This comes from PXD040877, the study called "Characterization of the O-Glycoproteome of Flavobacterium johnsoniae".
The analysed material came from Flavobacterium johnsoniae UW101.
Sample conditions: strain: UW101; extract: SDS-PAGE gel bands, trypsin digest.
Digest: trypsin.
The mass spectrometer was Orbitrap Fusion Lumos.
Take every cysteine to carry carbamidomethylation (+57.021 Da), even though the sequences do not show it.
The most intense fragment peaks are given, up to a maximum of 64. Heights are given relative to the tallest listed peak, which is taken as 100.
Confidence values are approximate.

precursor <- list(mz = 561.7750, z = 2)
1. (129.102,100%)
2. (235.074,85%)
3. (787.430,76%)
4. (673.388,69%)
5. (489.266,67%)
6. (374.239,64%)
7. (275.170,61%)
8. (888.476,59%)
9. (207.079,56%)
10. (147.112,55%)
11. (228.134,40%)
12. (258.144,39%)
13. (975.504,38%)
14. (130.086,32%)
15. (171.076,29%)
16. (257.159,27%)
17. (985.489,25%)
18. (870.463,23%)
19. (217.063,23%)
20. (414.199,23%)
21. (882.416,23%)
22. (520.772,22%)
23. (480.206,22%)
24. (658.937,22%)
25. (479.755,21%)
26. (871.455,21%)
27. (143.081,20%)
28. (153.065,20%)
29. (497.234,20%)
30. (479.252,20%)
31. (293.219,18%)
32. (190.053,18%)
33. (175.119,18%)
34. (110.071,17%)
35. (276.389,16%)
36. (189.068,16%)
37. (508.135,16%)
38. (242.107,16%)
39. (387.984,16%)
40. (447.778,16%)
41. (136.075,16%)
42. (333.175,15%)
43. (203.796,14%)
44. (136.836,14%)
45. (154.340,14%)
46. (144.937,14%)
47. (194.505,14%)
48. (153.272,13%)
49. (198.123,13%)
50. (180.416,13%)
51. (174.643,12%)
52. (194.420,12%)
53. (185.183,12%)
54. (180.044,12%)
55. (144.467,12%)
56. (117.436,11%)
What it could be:
1. M(ox)STNLADVQK | almost certain
Mods: oxidation on M1
Elemental formula: C45H79N13O18S
Precursor error: -2.9 ppm
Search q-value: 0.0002
From protein: Electron transport protein SCO1/SenC (Fjoh_0960, A5FLC9)
Neutral mass: 1121.535 Da
Residues the ladder does not order: L5-A6
Peaks accounted for:
129.10 y1-H2O
130.09 y1-NH3
147.11 y1
171.08 b2-CH4SO
207.08 a2
217.06 b2-H2O
228.13 internal-NL
235.07 b2
257.16 y2-H2O
258.14 y2-NH3
275.17 y2
374.24 y3
414.20 internal-NLAD
479.25 y9-H2O^2
479.76 y9-H2O^2 isotope
489.27 y4
673.39 y6
787.43 y7
870.46 y8-H2O
871.46 y8-NH3
888.48 y8
975.50 y9